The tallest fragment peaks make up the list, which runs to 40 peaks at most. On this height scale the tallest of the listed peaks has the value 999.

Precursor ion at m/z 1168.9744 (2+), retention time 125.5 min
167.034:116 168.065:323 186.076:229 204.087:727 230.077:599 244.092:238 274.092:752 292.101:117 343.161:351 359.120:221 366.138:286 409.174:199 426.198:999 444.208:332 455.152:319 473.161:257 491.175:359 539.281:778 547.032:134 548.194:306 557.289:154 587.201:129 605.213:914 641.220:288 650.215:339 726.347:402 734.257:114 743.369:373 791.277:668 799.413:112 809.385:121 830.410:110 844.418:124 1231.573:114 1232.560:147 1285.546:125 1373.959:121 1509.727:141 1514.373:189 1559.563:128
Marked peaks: 491.175 is y5+ | 548.194 is y6+ | 605.213 is y7+ | 734.257 is y8+ | 791.277 is y9+ | 230.077 is b2+ | 343.161 is b3+ | 444.208 is b4+ | 557.289 is b5+ | 743.369 is b6+ | 844.418 is b7+ | 244.092 is y2-H2O+ | 359.120 is y4-NH3+ | 473.161 is y5-H2O+ | 587.201 is y7-H2O+ | 426.198 is b4-H2O+ | 539.281 is b5-H2O+ | 726.347 is b6-NH3+
Peptide matches:
1. DNLTLWTSDNAADEGEGGDGGEN (0.99)
PTMs: none
Theoretical neutral mass: 2335.9313 Da
Mass error: +1.3 ppm
Bonds covered: 11 of 22
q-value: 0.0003
Precursor neutral mass: 2335.934 Da
Order not shown by the fragments: D1-N2, S8-E14, D19-N23

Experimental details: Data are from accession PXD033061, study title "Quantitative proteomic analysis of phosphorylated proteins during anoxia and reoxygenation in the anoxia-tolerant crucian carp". This sample is of Carassius carassius origin. Conditions of this sample: material: brain; extract: phosphopeptides (TiO2 enrichment). Digestion protease: trypsin. Recorded on Q Exactive.